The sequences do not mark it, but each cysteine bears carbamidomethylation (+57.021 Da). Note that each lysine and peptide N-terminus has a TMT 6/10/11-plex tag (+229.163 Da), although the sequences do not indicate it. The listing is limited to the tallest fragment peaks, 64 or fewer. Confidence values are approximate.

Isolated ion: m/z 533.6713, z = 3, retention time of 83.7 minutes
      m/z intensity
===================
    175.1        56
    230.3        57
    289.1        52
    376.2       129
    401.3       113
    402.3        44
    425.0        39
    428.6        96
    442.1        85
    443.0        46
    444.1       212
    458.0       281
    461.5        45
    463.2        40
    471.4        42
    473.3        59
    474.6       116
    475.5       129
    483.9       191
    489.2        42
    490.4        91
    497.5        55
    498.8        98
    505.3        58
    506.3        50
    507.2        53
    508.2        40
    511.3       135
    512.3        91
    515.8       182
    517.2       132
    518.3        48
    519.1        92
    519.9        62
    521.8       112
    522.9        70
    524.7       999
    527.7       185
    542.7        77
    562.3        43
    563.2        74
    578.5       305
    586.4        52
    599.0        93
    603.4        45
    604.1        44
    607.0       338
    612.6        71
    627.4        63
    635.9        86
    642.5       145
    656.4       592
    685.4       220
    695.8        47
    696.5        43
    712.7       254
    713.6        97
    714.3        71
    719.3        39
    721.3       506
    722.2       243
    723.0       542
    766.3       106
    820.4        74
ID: VDKLPSNVLR
Confidence: secure, 99%
Mods: only the fixed ones | Elemental formula: C66[13C]8H129N17[15N]2O19 | Theoretical neutral mass: 1597.9921 Da | Explained intensity: 27% | Protein's organism: Homo sapiens | Neutral mass: 1597.992 Da
Peak identities:
175.1  y1
685.4  y6
578.5  y8++
635.9  y9++
444.1  b2
401.3  b3++
458.0  b4++
607.0  b7++
656.4  b8++
527.7  prec-H2O+++

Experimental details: Sample origin: Homo sapiens. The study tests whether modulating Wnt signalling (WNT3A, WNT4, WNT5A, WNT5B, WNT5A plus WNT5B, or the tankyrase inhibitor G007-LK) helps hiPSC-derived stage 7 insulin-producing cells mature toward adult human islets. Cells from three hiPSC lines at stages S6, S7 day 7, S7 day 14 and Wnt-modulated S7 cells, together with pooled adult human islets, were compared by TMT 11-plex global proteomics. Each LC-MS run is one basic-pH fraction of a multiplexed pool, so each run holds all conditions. Recorded for this sample: run type: fraction series; material: hiPSC-derived pancreatic endocrine cells and adult pancreatic islets (mixed in TMT pool); extract: basic pH reversed-phase peptide fraction. The proteins underwent trypsin digestion. The measurements used Orbitrap Fusion as the mass spectrometer and CID for fragmentation. Low-resolution MS/MS; allow 0.5 m/z on fragment masses.